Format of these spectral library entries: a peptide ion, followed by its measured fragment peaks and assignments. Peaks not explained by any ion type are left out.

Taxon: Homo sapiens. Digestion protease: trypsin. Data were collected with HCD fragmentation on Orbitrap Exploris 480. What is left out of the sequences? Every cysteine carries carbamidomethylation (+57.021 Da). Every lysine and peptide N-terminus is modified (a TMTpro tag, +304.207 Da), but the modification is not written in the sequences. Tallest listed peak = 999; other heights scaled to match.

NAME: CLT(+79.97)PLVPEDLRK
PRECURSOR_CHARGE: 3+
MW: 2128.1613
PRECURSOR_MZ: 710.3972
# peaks
183.149(216) int(PL-CO)
211.144(199) int(PL)
305.215(205) whole tag
360.756(530) y3^2
451.320(267) y1
465.245(277) b1
531.319(235) y6^2
578.330(166) b2
661.367(999) b3-H3PO4
677.736(480) precursor-H3PO4^3
685.921(406) y9^2
720.506(298) y3
947.546(100) y5-NH3
970.579(121) b6-H3PO4
1044.605(120) y6-NH3
1061.628(589) y6
1160.702(128) y7
1370.834(303) y9
Assignment confidence: 99%

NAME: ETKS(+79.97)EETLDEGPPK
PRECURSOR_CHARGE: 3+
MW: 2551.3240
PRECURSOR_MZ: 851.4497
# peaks
305.215(307) whole tag
323.217(148) y3^2
434.257(248) b1
451.320(607) y1
518.818(178) b4-H3PO4^2
535.305(101) b2
548.373(777) y2
583.340(114) b5-H3PO4^2
645.426(999) y3
647.860(232) b6-H3PO4^2
698.386(182) b7-H3PO4^2
702.447(845) y4
754.926(130) b8-H3PO4^2
812.438(459) b9-H3PO4^2
813.479(259) y5-H2O
818.790(495) precursor-H3PO4^3
831.491(347) y5
876.961(206) b10-H3PO4^2
905.473(228) b11-H3PO4^2
946.516(324) y6
1059.599(122) y7
1160.649(84) y8
1623.883(99) b9-H3PO4
Assignment confidence: 98%